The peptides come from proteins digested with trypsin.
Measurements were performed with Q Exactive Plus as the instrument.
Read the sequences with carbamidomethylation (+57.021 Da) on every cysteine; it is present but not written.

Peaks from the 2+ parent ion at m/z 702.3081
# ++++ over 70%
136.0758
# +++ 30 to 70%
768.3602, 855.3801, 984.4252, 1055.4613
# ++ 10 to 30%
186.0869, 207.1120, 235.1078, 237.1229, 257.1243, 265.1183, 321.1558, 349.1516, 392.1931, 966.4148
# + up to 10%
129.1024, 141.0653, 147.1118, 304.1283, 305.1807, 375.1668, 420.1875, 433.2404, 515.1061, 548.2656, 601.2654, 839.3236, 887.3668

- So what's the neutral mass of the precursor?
  1402.602 Da = 2 × (m/z − 1.00728).

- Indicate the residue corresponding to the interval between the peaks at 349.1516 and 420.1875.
  With a residue mass of 71.0371, alanine (A) matches the gap of 71.0359.

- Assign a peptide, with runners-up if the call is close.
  {"GGAYAESGYDQSAK": "secure"}

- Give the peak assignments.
  - y1 +K, 147.1118
- y3 +SA, 305.1807
- y4 +Q, 433.2404
- y5 +D, 548.2656
- y8 +SGY, 855.3801
- y9 +E, 984.4252
- y10 +A, 1055.4613
- b3 +GGA, 186.0869
- b4 +Y, 349.1516
- b5 +A, 420.1875
- y1-H2O, 129.1024
- y9-H2O, 966.4148
- a4, 321.1558
- a5, 392.1931
- int(AY-CO), 207.1120
- int(AY), 235.1078
- imm Y, 136.0758